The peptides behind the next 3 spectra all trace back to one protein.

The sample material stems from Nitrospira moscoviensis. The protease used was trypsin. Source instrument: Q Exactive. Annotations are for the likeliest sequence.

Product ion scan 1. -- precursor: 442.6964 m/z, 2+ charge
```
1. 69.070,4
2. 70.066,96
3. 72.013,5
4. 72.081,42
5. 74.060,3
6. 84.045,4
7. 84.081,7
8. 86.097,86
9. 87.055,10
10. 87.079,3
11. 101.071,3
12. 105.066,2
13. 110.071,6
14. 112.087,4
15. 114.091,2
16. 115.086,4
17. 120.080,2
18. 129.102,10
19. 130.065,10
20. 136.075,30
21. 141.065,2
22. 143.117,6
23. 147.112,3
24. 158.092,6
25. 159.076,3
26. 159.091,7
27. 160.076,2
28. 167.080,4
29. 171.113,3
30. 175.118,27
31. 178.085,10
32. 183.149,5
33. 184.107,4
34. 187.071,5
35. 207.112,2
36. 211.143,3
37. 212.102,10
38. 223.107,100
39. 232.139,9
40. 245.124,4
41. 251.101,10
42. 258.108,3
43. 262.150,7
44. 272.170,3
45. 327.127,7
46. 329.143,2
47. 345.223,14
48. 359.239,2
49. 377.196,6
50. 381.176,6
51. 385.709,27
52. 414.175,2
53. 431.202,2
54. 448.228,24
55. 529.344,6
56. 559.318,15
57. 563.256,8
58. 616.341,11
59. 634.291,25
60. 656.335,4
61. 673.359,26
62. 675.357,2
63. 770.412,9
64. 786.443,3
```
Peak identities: {"175.118": "y1", "262.150": "y2", "448.228": "y3", "563.256": "y4", "634.291": "y5", "251.101": "b2", "158.092": "y1-17", "245.124": "y2-17", "431.202": "y3-17", "223.107": "a2", "112.087": "immonium R-17", "136.075": "immonium Y", "159.091": "immonium W"}
Suggested sequence: SYADWSR
Match probability: 0.99
Likely also present: IPNDVLGR (2+), giving b2 211.143, y2 232.139, y3 345.223, y5 559.318, y6 673.359, y7 770.412

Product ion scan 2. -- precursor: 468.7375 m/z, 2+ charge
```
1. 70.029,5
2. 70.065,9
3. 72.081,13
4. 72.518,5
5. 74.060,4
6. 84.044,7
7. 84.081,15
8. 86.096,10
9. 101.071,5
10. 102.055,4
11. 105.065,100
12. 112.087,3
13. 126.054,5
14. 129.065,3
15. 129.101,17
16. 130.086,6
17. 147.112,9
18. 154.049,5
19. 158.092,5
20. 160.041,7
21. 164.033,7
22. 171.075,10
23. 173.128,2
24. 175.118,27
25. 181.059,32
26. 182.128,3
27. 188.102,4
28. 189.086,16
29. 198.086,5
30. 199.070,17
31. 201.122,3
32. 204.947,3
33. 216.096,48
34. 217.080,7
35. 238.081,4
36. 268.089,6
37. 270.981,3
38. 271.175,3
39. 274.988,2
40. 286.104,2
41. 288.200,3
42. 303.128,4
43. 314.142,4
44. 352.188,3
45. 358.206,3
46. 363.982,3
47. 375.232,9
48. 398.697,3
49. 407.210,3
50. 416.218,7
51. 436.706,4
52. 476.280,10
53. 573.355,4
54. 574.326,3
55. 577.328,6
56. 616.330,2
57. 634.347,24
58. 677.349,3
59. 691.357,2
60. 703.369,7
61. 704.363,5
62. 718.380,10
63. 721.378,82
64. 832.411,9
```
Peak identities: {"175.118": "y1", "288.200": "y2", "375.232": "y3", "476.280": "y4", "577.328": "y5", "634.347": "y6", "721.378": "y7", "216.096": "b2", "303.128": "b3", "158.092": "y1-17", "271.175": "y2-17", "358.206": "y3-17", "703.369": "y7-18", "352.188": "y7-18^2", "832.411": "y8-17", "416.218": "y8-18^2", "198.086": "b2-18", "199.070": "b2-17", "286.104": "b3-17", "188.102": "a2", "171.075": "internal TS-18", "173.128": "internal SL-28", "189.086": "internal TS", "201.122": "internal SL", "74.060": "immonium T", "84.044": "immonium Q-17", "86.096": "immonium L/I", "101.071": "immonium Q", "112.087": "immonium R-17"}
Suggested sequence: SQSGTTSLR
Match probability: 0.99

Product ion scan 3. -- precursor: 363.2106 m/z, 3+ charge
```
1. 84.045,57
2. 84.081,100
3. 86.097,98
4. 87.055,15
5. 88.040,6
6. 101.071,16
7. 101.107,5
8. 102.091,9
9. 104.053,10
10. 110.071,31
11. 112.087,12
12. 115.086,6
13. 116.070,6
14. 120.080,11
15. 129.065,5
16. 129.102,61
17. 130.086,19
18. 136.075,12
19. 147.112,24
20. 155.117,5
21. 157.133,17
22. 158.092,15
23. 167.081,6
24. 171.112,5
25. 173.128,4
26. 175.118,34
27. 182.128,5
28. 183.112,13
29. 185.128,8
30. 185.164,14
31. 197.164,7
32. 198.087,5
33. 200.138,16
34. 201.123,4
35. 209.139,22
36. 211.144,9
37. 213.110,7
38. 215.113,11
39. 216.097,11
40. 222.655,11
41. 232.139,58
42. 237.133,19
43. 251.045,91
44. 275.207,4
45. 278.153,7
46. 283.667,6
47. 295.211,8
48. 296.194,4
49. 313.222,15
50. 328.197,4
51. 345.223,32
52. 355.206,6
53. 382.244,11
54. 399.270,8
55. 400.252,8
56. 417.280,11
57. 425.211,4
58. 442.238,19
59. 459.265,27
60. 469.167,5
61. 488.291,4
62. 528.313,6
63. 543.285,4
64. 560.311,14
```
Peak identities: {"175.118": "y1", "232.139": "y2", "345.223": "y3", "459.265": "y4", "560.311": "y5", "200.138": "b2", "313.222": "b3", "400.252": "b4", "528.313": "b5", "158.092": "y1-17", "215.113": "y2-17", "328.197": "y3-17", "442.238": "y4-17", "543.285": "y5-17", "182.128": "b2-18", "183.112": "b2-17", "295.211": "b3-18", "296.194": "b3-17", "382.244": "b4-18", "101.107": "a1", "84.045": "immonium Q-17", "84.081": "immonium K-17", "86.097": "immonium L/I", "87.055": "immonium N", "101.071": "immonium Q", "112.087": "immonium R-17"}
Suggested sequence: KAISQTNIGR
Match probability: 0.99

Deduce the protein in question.
ATP-binding protein (NITMOv2_0506, A0A0K2G8N2).

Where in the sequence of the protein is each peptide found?
SQSGTTSLR (335-343), SYADWSR (619-625), KAISQTNIGR (729-738).

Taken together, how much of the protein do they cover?
They cover 26 of 832 residues (3%).